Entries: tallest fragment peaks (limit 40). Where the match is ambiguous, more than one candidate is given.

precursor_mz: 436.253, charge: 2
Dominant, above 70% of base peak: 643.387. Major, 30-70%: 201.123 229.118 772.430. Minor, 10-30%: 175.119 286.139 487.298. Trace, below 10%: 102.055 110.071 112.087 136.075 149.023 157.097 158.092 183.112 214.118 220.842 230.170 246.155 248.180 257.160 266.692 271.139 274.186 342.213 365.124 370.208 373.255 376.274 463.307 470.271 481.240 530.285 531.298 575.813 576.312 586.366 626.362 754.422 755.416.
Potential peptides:
- VEGVNVVR [99%]
Modified residues: none
Chemical formula: C37H66N12O12
Matched intensity: 85%
Bonds covered: 7 of 7
Protein's organism: Oceanidesulfovibrio marinus
Measured neutral mass: 870.491 Da
Peak assignments: 102.06: Imm-E | 112.09: Imm-R-NH3 | 157.10: int. GV | 158.09: y1-NH3 | 175.12: y1 | 201.12: a2 | 214.12: int. VN | 229.12: b2 | 257.16: y2-NH3 | 271.14: int. GVN | 274.19: y2 | 286.14: b3 | 370.21: int. GVNV | 373.26: y3 | 470.27: y4-NH3 | 481.24: b5-H2O | 487.30: y4 | 586.37: y5 | 626.36: y6-NH3 | 643.39: y6 | 754.42: y7-H2O | 772.43: y7

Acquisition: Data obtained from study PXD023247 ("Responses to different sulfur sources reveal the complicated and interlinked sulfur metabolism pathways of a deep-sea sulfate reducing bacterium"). The analysed material came from Oceanidesulfovibrio marinus. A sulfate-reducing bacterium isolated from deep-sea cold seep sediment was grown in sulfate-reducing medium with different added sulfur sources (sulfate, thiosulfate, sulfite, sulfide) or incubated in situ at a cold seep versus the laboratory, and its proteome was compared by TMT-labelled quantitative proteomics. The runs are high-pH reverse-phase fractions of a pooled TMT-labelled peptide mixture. Experimental condition: run type: fraction series; strain: CS1; material: cells. The protease used was trypsin. The instrument was Q Exactive Plus, and the fragmentation method was HCD.